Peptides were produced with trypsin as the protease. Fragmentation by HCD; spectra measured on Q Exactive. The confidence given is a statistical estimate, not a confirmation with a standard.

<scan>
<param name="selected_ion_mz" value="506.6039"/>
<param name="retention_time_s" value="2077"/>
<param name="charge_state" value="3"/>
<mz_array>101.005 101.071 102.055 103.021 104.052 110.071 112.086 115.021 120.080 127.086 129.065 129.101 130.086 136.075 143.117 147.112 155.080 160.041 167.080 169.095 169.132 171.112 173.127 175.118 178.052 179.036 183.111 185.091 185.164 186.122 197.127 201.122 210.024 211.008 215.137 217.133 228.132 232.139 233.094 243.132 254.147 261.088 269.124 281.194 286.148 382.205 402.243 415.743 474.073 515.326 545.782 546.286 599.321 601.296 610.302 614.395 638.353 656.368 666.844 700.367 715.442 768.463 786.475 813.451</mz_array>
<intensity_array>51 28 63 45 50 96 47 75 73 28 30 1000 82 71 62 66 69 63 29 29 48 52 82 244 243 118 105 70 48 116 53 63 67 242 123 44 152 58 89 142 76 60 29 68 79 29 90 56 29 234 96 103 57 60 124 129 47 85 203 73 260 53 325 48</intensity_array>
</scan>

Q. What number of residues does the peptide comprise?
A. It contains 13 residues.

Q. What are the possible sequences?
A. GKLEMELTVERGR
Posterior probability: 0.99

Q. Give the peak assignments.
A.
175.118	y1
666.844	y11++
610.302	y10++
186.122	b2
546.286	y9++ isotope
545.782	y9++
700.367	y6-NH3
281.194	b3-H2O
102.055	imm E
601.296	y10-H2O++
232.139	y2
599.321	y5-NH3
415.743	y7++
104.052	imm M
813.451	y7-NH3
112.086	imm R-NH3
169.095	b2-NH3
Likely co-fragmented peptide: GAVATVLVQR, charge 2, m/z 507.31; its peaks: b2 129.065, b3 228.132, y3 402.243, y4 515.326, y5 614.395, y6 715.442, y7 786.475